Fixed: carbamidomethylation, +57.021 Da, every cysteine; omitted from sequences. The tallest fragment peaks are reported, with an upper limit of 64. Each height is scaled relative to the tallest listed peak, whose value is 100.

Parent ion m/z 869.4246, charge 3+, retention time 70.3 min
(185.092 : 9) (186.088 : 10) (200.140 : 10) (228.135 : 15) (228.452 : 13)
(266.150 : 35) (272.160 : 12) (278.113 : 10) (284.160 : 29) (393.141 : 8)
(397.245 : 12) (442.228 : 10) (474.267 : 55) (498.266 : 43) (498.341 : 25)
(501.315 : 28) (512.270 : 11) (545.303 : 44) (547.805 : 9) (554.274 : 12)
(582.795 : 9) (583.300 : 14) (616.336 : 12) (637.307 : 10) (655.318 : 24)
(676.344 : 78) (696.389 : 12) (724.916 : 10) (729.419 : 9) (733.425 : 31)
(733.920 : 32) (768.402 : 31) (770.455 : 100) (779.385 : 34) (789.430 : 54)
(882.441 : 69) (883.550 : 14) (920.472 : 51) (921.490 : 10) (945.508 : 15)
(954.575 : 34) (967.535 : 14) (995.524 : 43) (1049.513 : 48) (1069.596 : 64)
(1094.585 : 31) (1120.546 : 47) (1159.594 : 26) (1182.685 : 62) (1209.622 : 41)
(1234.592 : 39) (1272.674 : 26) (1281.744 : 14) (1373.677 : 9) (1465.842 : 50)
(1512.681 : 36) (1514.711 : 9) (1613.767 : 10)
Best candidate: RGGPDATINIVDYNAEMIMAGIER
P(correct): 0.99
Runners-up: none
Modified residues: none
Formula: C110H180N32O37S2
Error: -4.2 ppm
Explained intensity: 54%
Bond coverage: 15 of 23
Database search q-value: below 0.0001
Taxon: Caulobacter vibrioides
Stretches of unproven order: R1-A6, G21-R24
Peak labels:
ion	m/z
y4	474.27
y5	545.30
y6	676.34
y7	789.43
y8	920.47
y9	1049.51
y10	1120.55
y11	1234.59
y13	1512.68
b6	554.27
b7	655.32
b8	768.40
b9	882.44
b10	995.52
b10²⁺	498.27
b11	1094.59
b11²⁺	547.81
b12	1209.62
b15²⁺	779.39
b7-H2O	637.31
a10	967.54
int NA	186.09
int IN-CO	200.14
int IN	228.14
int YN	278.11
int DYN	393.14
int NIVD	442.23
Another precursor seems to contribute: SALPSVLDAIGNTPLIR (2+), giving b3 272.16, y4 498.34, y7 770.46, y9 954.58, y10 1069.60, y11 1182.69, y12 1281.74, y14 1465.84

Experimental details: Sample: Caulobacter vibrioides. Formaldehyde-crosslinked cells grown in M2G with xylose were lysed (French press, Triton X-100), anti-FLAG magnetic bead pull-down, on-bead trypsin digestion, C18 cleanup, LC-MS/MS on Q Exactive Plus. The sample: strain: NA1000 derivative; material: cells; extract: anti-FLAG co-immunoprecipitation after formaldehyde crosslinking. The digestion used trypsin. Instrument used: Q Exactive Plus. Fragmentation used: HCD.